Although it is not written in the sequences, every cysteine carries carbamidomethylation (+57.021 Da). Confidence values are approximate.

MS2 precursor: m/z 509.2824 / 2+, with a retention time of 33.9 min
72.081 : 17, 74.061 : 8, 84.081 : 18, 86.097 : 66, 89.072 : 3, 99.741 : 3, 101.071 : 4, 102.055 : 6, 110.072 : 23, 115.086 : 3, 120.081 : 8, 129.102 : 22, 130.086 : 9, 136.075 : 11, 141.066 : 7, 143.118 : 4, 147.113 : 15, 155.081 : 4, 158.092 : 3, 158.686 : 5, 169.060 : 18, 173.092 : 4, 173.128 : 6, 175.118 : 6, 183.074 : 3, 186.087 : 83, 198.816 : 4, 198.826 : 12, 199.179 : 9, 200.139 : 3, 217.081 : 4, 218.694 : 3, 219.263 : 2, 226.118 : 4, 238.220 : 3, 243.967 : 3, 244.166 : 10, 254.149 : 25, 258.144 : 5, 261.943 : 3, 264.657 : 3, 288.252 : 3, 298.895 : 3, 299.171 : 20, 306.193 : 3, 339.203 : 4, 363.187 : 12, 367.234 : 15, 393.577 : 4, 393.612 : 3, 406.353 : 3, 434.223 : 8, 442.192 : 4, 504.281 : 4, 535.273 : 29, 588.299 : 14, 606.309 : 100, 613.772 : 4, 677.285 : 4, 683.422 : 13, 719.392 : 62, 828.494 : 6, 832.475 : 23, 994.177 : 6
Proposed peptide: ANLLATASEK
Chance of being right: 99%
Next best: none
Formula: C43H76N12O16
Explained intensity: 67%
Cleavages seen: 7 of 9
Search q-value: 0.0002
From protein: Putative wipi-2 (A0A3Q0KPZ9)
Position in protein: 193-202
Species: Schistosoma mansoni
Precursor neutral mass: 1016.550 Da
Ion assignments:
72.081 : 17 (?), 74.061 : 8 (T immonium), 84.081 : 18 (K-17 immonium), 86.097 : 66 (L/I immonium), 89.072 : 3 (?), 99.741 : 3 (?), 101.071 : 4 (?), 102.055 : 6 (E immonium), 110.072 : 23 (?), 115.086 : 3 (?), 120.081 : 8 (?), 129.102 : 22 (y1-18), 130.086 : 9 (y1-17), 136.075 : 11 (?), 141.066 : 7 (?), 143.118 : 4 (?), 147.113 : 15 (y1), 155.081 : 4 (int(AT-18)), 158.092 : 3 (a2), 158.686 : 5 (?), 169.060 : 18 (b2-17), 173.092 : 4 (int(AT)), 173.128 : 6 (?), 175.118 : 6 (?), 183.074 : 3 (?), 186.087 : 83 (b2), 198.816 : 4 (?), 198.826 : 12 (?), 199.179 : 9 (?), 200.139 : 3 (?), 217.081 : 4 (int(SE)), 218.694 : 3 (?), 219.263 : 2 (?), 226.118 : 4 (?), 238.220 : 3 (?), 243.967 : 3 (?), 244.166 : 10 (?), 254.149 : 25 (?), 258.144 : 5 (y2-18), 261.943 : 3 (?), 264.657 : 3 (?), 288.252 : 3 (?), 298.895 : 3 (?), 299.171 : 20 (b3), 306.193 : 3 (?), 339.203 : 4 (?), 363.187 : 12 (y3), 367.234 : 15 (?), 393.577 : 4 (?), 393.612 : 3 (?), 406.353 : 3 (?), 434.223 : 8 (y4), 442.192 : 4 (?), 504.281 : 4 (?), 535.273 : 29 (y5), 588.299 : 14 (y6-18), 606.309 : 100 (y6), 613.772 : 4 (?), 677.285 : 4 (?), 683.422 : 13 (?), 719.392 : 62 (y7), 828.494 : 6 (?), 832.475 : 23 (y8), 994.177 : 6 (?)

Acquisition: Sampled organism(s): Schistosoma mansoni. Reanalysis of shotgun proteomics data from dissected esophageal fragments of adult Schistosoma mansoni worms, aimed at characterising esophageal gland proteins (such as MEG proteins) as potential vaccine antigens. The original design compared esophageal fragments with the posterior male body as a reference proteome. Experimental condition: material: esophageal fragment of adult worm; time: adult, 45 days after mouse infection. Proteins were subjected to digestion with trypsin. The measurements were made on Q Exactive HF.